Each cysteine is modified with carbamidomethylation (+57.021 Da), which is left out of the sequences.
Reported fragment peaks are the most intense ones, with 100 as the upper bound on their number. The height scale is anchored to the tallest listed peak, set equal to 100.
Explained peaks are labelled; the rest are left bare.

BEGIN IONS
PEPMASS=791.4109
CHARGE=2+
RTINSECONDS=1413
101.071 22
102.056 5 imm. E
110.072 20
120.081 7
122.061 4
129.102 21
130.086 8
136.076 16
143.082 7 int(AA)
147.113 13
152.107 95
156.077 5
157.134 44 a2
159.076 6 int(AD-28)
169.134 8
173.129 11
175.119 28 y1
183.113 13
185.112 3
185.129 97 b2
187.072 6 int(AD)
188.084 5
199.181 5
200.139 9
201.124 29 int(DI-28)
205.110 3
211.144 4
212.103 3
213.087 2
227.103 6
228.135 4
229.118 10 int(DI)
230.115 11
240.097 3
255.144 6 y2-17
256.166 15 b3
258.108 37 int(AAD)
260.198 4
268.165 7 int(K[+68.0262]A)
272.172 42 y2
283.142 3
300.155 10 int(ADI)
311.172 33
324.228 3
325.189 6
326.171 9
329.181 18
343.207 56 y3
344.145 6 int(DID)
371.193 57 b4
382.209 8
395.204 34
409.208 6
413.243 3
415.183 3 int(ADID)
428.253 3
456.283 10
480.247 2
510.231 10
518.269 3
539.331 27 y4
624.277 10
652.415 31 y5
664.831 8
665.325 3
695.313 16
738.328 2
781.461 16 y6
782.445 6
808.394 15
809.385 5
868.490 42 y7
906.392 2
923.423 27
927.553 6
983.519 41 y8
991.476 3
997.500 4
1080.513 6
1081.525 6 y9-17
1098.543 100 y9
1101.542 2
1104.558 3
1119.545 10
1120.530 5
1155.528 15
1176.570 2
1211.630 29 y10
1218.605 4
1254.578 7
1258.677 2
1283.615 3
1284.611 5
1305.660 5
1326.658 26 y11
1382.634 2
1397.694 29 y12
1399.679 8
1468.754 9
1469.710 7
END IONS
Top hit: IAADIDDSELK[+68.0262]APR (almost certain)
Share of listed intensity explained: 55% | Protein: Uncharacterized protein YhiI (yhiI, P37626) | Taxon: Escherichia coli | Observed mass: 1580.807 Da | Residues the ladder does not order: I1-A2

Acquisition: Species sampled: Escherichia coli. Conditions of this sample: material: whole-cell protein; genotype: wild type; extract: crotonyl-lysine peptide enrichment. Enzyme: trypsin. Peptides were fragmented with HCD and the spectra were recorded on Q Exactive.